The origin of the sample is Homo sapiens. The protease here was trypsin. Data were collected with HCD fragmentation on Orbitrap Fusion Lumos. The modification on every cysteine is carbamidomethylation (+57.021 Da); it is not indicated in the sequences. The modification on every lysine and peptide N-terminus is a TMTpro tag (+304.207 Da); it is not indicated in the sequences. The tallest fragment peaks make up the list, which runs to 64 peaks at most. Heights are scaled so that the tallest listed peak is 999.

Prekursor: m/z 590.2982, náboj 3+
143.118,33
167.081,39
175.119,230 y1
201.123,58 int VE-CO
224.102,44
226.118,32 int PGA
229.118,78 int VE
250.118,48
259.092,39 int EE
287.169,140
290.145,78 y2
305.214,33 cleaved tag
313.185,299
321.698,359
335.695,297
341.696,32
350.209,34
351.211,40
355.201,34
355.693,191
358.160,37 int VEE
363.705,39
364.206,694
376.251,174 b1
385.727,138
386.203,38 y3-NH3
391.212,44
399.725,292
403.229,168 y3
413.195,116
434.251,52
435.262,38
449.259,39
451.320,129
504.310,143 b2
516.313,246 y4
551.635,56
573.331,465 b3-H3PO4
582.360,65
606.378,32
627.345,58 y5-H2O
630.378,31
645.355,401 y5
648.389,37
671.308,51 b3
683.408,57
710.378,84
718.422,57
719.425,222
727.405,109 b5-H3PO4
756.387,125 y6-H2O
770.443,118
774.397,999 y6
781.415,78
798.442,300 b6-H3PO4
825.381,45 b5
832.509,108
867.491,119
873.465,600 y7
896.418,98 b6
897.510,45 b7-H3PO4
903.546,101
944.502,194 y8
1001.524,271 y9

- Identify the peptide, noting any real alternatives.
  AQS[Phospho]PGAVEEILDR (firm, 99%)
Apparently also in the isolation window: EITALAPSTMK (3+, m/z 590.68): y1 at 451.320, y2 at 582.360, b3 at 648.389, y3 at 683.408, b4 at 719.425, y4 at 770.443, b5 at 832.509, y5 at 867.491, b6 at 903.546